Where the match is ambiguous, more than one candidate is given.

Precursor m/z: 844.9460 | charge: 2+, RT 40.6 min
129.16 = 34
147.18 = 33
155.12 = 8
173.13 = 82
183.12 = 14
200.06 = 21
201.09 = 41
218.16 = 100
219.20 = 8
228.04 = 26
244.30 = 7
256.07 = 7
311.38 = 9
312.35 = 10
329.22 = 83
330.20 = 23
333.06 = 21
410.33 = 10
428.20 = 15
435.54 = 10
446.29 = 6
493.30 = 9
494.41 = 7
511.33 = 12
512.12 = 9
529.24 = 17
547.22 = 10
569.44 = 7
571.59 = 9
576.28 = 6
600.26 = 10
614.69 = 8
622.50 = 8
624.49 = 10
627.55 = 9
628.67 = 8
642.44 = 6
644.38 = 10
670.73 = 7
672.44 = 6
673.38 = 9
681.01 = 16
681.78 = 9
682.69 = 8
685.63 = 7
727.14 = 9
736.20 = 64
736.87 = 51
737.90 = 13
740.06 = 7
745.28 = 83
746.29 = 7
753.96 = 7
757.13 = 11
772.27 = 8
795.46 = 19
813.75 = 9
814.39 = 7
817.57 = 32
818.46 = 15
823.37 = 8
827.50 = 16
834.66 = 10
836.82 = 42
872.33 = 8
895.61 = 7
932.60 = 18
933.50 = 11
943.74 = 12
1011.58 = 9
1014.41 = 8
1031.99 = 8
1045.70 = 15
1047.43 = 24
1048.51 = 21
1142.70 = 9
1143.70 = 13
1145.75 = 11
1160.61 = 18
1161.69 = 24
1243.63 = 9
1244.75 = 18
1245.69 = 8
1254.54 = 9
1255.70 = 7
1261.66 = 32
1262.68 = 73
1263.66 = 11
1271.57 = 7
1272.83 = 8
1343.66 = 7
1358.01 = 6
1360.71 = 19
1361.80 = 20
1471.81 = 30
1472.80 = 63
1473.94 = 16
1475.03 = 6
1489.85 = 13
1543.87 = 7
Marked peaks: 147.18 = y1 +K | 218.16 = y2 +A | 333.06 = y3 +D | 446.29 = y4 +L | 547.22 = y5 +T | 817.57 = y7 +NR | 932.60 = y8 +D | 1047.43 = y9 +D | 1160.61 = y10 +L | 1261.66 = y11 +T | 1360.71 = y12 +V | 681.01 = y12^2 | 745.28 = y13^2 +Q | 201.09 = b2 +TV | 329.22 = b3 +Q | 428.20 = b4 +V | 529.24 = b5 +T | 642.44 = b6 +L | 872.33 = b8 +DD | 1243.63 = b11 +NRT | 1471.81 = b13 +LD | 736.87 = b13^2 | 129.16 = y1-H2O | 200.06 = y2-H2O | 1343.66 = y12-NH3 | 183.12 = b2-H2O | 410.33 = b4-H2O | 511.33 = b5-H2O | 173.13 = a2 | 836.82 = prec-NH3^2 | 818.46 = y7 isotope | 933.50 = y8 isotope | 1361.80 = y12 isotope
Sequence: TVQVTLDDNRTLDAK (secure, 99%)
Modifications: none | Elemental formula: C70H121N21O27 | Theoretical neutral mass: 1687.8741 Da | Share of listed intensity explained: 53% | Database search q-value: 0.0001 | Observed mass: 1687.877 Da

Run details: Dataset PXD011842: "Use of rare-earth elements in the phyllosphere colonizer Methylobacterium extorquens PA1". The origin of the sample is Methylorubrum extorquens PA1. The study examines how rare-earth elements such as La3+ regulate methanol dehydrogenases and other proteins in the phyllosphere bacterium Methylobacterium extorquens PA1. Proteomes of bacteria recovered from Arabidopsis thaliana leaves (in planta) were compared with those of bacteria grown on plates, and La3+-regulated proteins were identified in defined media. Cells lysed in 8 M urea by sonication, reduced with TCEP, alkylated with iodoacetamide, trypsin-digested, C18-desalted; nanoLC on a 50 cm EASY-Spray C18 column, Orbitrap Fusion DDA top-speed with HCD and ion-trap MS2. Sample details: strain: PA1; material: bacterial cells; setting: in planta (Arabidopsis thaliana phyllosphere). Cleavage enzyme: trypsin. Recorded with HCD fragmentation (instrument: Orbitrap Fusion). Fragment m/z values are accurate only to about 0.5.